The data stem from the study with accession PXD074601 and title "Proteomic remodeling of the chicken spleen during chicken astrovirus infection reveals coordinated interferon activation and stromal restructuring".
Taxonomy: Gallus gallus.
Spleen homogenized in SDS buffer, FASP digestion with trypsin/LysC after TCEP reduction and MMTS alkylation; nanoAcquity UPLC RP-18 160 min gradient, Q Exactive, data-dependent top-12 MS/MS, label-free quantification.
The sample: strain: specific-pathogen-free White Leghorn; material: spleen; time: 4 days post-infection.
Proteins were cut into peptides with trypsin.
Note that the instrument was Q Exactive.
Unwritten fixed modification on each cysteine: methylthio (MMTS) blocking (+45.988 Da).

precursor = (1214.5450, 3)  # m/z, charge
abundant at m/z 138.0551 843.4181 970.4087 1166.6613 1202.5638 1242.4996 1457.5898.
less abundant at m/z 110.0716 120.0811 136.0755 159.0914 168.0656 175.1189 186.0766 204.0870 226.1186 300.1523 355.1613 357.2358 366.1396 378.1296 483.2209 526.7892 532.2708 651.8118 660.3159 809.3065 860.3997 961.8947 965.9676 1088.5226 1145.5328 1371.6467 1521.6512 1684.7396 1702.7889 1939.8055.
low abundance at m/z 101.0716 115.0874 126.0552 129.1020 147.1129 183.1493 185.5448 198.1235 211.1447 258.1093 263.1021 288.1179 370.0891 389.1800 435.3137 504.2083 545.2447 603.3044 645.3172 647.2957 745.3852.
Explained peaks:
147.1129: y1 +K
603.3044: y5
660.3159: y6 +G
809.3065: y7 +C
1242.4996: y11
1457.5898: y13 +SQ
1939.8055: y17
970.4087: y17(2+)
745.3852: b7
860.3997: b8 +D
651.8118: b12(2+)
1702.7889: b16
129.1020: y1-H2O
961.8947: y17-NH3(2+)
226.1186: b2-H2O
288.1179: int DAT
300.1523: int AID
355.1613: int PQE
389.1800: int PSGF
504.2083: int PSGFD
101.0716: imm Q
120.0811: imm F
159.0914: imm W
Leading candidate: KDLPSGFDGWQAIDATPQEQSQGTFQCGPCPLK - highly likely
Mods: only the fixed ones
Formula: C157H237N41O51S4
Precursor mass error: +1.0 ppm
Backbone bonds with an ion: 10 of 32
Measured neutral mass: 3640.613 Da
Order taken from the database: K1-F7, G9-A12, I13-T16, P17-Q20, S21-Q22, G23-Q26, P29-L32